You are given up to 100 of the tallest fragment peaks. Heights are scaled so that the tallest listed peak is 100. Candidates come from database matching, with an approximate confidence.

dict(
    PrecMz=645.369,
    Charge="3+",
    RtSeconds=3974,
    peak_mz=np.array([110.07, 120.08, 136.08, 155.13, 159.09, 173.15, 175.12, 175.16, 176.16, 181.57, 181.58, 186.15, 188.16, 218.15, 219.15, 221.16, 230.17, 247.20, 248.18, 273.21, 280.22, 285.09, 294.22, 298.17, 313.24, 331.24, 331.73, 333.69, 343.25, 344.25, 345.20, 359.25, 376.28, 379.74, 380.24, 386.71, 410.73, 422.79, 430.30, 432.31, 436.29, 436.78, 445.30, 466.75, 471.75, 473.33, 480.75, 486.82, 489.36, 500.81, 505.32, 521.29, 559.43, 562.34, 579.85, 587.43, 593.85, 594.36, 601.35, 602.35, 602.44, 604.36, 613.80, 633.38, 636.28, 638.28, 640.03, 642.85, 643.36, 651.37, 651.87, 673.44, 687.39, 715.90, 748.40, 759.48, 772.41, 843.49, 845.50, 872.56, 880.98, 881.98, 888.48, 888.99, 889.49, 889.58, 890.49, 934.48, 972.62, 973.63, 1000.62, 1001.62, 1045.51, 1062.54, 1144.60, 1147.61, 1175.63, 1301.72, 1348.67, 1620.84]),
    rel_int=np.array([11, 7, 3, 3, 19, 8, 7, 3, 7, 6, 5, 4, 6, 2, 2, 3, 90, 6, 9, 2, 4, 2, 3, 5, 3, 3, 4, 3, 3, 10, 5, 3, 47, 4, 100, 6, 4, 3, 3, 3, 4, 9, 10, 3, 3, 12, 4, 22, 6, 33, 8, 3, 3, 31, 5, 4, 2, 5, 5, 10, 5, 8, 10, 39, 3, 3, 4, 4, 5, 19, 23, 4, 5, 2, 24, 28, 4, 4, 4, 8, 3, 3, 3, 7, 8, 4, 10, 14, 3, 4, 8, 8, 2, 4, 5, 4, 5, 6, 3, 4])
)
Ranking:
- [+229.1629]-K[+229.1629]GDLQWN[+0.9840]AGEK[+229.1629] - 0.99
Organism: Mus musculus; Residues whose order the peaks leave open: G2-D3
What each peak is: imm(W) at 159.09, whole tag at 230.17, b1 2+ at 294.22, y1-NH3 at 359.25, y1 at 376.28, b3 2+ at 380.24, b4 2+ at 436.78, b5 2+ at 500.81, y2 at 505.32, a1 at 559.43, y3 at 562.34, b1 at 587.43, b6 2+ at 593.85, y4 at 633.38, b7-NH3 2+ at 642.85, b7-NH3 2+ M+1 at 643.36, b7 2+ at 651.37, b7 2+ M+1 at 651.87, y5 at 748.40, b3 at 759.48, b4 at 872.56, y6 at 934.48, a5 at 972.62, b5 at 1000.62, b5 M+1 at 1001.62, y7-NH3 at 1045.51, y7 at 1062.54, y8 at 1175.63, b7 at 1301.72

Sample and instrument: Source species: Mus musculus. Sample conditions: strain: C57BL/6J background; material: hippocampus; time: postnatal day 20; extract: total proteome (phospho-enrichment flow-through), high-pH reversed-phase fraction; tmt mix: 5 control and 5 Ndr1/2 double knockout hippocampi; fraction: high-pH fraction 4. Peptides were generated by digestion with trypsin. Setup: Orbitrap Eclipse, HCD.